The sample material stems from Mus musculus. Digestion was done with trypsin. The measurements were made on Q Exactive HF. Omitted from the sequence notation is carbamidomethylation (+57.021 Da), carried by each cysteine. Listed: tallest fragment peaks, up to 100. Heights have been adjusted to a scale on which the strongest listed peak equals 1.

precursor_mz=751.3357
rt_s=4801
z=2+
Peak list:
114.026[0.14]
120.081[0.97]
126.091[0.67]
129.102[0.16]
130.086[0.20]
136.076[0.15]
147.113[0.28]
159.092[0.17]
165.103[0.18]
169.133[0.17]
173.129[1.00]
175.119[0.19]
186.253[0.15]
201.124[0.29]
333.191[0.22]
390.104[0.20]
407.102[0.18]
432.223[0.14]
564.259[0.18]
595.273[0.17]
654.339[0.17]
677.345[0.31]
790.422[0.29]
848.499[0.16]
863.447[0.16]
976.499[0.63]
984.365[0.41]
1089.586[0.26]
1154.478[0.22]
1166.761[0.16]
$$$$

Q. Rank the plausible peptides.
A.
* SLFK(+42.01)NCDMMWK (prob. 0.99)

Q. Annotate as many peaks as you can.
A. 173.129 -> a2 | 120.081 -> imm(F) | 126.091 -> imm(K(ac)-NH3) | 984.365 -> y7 | 201.124 -> b2 | 147.113 -> y1 | 333.191 -> y2 | 1154.478 -> y8 | 390.104 -> int NCD | 130.086 -> y1-NH3 | 407.102 -> int CDM | 159.092 -> imm(W) | 595.273 -> y4 | 129.102 -> y1-H2O | 432.223 -> int FK(+42.01)N
Probable second peptide in the scan: VNQAIWLLCTGAR [z=2] - 175.119 -> y1 | 564.259 -> y5 | 790.422 -> y7 | 976.499 -> y8 | 1089.586 -> y9